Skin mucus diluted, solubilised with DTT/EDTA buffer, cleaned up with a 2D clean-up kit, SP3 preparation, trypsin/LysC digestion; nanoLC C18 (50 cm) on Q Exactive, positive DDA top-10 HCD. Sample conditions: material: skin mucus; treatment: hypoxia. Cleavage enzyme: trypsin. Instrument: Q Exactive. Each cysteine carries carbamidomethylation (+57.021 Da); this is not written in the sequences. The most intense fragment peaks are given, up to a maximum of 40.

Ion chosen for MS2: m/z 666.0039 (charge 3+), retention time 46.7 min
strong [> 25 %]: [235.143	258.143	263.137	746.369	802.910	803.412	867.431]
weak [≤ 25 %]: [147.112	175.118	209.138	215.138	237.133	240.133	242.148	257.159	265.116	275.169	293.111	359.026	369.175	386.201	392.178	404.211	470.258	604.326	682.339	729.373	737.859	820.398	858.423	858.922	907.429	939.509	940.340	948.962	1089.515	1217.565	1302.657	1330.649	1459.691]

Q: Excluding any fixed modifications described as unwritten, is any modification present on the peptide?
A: The answer is no.

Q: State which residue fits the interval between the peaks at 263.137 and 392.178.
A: Gap of 129.041 observed, consistent with residue mass 129.043 for glutamate (E).

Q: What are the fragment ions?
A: y1 +K at 147.112; y2 +Q at 275.169; y3 +E at 404.211; y5 +SI at 604.326; y7 +SE at 820.398; y8 +S at 907.429; y12 2+ at 682.339; y13 2+ +Q at 746.369; y14 2+ +L at 802.910; y15 2+ +E at 867.431; y16 2+ +Y at 948.962; b2 +VY at 263.137; b3 +E at 392.178; y2-H2O at 257.159; y2-NH3 at 258.143; y3-H2O at 386.201; y13-NH3 2+ at 737.859; y15-H2O 2+ at 858.423; y15-NH3 2+ at 858.922; a2 at 235.143; int(LQ) at 242.148; int(YE-CO) at 265.116; int(YE) at 293.111; y14 2+ 13C at 803.412

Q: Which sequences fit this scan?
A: VYELQSNRVSSESIEQK
Confidence in the match: firm, 99%